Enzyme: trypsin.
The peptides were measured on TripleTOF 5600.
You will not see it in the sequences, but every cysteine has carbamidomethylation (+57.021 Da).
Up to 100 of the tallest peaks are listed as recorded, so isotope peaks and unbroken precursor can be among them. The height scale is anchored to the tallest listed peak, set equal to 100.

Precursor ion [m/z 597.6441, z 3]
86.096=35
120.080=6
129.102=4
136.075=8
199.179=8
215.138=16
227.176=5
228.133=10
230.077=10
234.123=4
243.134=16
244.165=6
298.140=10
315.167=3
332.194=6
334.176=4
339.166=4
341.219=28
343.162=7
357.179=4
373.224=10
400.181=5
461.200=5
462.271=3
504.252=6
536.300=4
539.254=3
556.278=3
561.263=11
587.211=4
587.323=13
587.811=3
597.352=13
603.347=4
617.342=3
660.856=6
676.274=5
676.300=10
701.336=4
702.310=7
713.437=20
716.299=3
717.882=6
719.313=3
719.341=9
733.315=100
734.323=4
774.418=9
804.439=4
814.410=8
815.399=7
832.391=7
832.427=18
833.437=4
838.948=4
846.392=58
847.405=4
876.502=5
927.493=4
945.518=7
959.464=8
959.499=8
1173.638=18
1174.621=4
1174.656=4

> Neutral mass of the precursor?
1789.910 Da, calculated as (m/z − 1.00728) × 3.

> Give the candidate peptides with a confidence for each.
NDLGVGYLLIGDNDNAK
P(correct): 90%

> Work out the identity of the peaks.
86.10 is Imm-L/I, 129.10 is y1-H2O, 136.08 is Imm-Y, 199.18 is int(LL-CO), 227.18 is int(LL), 230.08 is b2, 315.17 is a3, 332.19 is y3, 334.18 is int(GYL), 343.16 is b3, 400.18 is b4, 539.25 is b6-NH3, 556.28 is b6, 561.26 is y5, 676.30 is y6, 701.34 is b7-H2O, 702.31 is b7-NH3, 716.30 is y7-NH3, 719.34 is b7, 733.32 is y7, 734.32 is y7 13C, 814.41 is b8-H2O, 815.40 is b8-NH3, 832.43 is b8, 833.44 is b8 13C, 846.39 is y8, 927.49 is b9-H2O, 945.52 is b9, 959.46 is y9